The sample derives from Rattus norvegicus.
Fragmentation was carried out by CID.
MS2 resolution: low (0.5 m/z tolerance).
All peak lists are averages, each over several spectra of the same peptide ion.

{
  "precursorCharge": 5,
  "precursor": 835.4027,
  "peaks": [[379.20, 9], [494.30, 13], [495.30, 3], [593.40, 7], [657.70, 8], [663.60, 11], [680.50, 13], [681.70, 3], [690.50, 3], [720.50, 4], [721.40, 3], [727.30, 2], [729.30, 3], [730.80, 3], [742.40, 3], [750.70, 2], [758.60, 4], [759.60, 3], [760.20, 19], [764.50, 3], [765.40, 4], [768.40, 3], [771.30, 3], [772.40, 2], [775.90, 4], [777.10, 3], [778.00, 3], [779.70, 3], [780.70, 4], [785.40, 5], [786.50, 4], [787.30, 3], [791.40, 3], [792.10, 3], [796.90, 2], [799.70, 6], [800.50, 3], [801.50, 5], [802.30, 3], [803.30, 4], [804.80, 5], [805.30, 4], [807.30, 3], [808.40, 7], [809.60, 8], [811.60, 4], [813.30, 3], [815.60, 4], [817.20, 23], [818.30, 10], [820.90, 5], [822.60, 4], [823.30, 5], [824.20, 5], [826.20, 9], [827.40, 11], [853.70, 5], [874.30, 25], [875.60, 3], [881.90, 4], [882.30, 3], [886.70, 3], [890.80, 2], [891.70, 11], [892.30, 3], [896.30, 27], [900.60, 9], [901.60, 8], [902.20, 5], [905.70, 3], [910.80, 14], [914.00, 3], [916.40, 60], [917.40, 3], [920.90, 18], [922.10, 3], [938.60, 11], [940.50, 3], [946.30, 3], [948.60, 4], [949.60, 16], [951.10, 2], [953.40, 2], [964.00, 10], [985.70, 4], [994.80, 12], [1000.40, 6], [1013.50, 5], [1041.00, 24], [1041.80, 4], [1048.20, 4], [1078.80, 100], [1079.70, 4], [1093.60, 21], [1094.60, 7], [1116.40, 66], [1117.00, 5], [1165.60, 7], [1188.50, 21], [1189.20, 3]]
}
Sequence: GESHWVDDDC(cam)EEIKVPEC(cam)PAGFVRPPLIIFSVDGFR - confident
Mods: carbamidomethylation on C10 and carbamidomethylation on C18; Formula: C187H278N48O57S2; Explained intensity: 38%; Cleavages seen: 11 of 35; Organism: Rattus norvegicus
Explained peaks: 379.20 [y3] | 494.30 [y4] | 593.40 [y5] | 680.50 [y6] | 827.40 [y7] | 940.50 [y8] | 910.80 [y16^2] | 994.80 [y18^2] | 663.60 [y18^3] | 900.60 [b15^2] | 1093.60 [b18^2] | 938.60 [b24^3] | 1041.00 [b27^3] | 1078.80 [b28^3] | 1116.40 [b29^3] | 495.30 [y4 iso1]